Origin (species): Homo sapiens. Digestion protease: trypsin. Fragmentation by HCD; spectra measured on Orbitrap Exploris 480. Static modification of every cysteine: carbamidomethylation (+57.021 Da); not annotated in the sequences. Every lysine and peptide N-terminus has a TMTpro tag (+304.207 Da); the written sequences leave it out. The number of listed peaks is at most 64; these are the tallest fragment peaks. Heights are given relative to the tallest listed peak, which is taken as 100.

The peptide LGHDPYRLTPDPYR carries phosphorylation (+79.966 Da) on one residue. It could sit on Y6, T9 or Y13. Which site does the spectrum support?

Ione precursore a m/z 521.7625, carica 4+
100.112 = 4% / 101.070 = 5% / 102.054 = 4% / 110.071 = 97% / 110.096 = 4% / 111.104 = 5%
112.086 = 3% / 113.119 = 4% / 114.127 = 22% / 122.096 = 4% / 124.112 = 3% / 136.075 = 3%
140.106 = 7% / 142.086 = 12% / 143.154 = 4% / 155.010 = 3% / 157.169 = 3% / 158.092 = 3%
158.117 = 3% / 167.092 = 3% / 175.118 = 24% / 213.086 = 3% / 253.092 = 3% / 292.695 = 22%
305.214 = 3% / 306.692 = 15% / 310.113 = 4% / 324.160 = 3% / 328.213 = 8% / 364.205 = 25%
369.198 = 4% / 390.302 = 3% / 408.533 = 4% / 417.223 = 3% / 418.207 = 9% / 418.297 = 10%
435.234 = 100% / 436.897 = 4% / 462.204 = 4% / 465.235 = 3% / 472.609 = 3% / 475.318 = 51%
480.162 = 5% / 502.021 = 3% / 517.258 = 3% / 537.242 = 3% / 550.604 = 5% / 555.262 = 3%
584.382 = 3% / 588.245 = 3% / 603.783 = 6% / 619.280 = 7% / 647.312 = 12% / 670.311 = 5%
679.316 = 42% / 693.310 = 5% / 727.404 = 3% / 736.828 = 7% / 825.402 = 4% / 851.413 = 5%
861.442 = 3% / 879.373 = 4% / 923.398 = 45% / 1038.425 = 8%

b7 3+ at 408.533 and y7 at 861.442 will fit Y6 but will not fit T9. The observation of y3 at 435.234, b11 3+ at 550.604 and y5 at 647.312 is consistent with Y6 and inconsistent with Y13. Site = Y6; peptide = LGHDPY(+79.97)RLTPDPYR.

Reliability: 98%
Ions assigned: [(175.118, "y1"), (435.234, "y3"), (647.312, "y5"), (324.160, "y5 2+"), (861.442, "y7"), (679.316, "y10 2+"), (736.828, "y11 2+"), (537.242, "y12 3+"), (418.297, "b1"), (475.318, "b2"), (306.692, "b3 2+"), (727.404, "b4"), (364.205, "b4 2+"), (408.533, "b7 3+"), (825.402, "b11 2+"), (550.604, "b11 3+"), (158.092, "y1-NH3"), (417.223, "y3-H2O"), (418.207, "y3-NH3"), (670.311, "y10-H2O 2+"), (603.783, "b7-NH3 2+"), (390.302, "a1"), (584.382, "a3"), (517.258, "prec-H2O 4+"), (213.086, "internal DP"), (253.092, "internal HD"), (310.113, "internal GHD"), (110.071, "imm. H"), (112.086, "imm. R-NH3"), (136.075, "imm. Y"), (305.214, "intact tag")]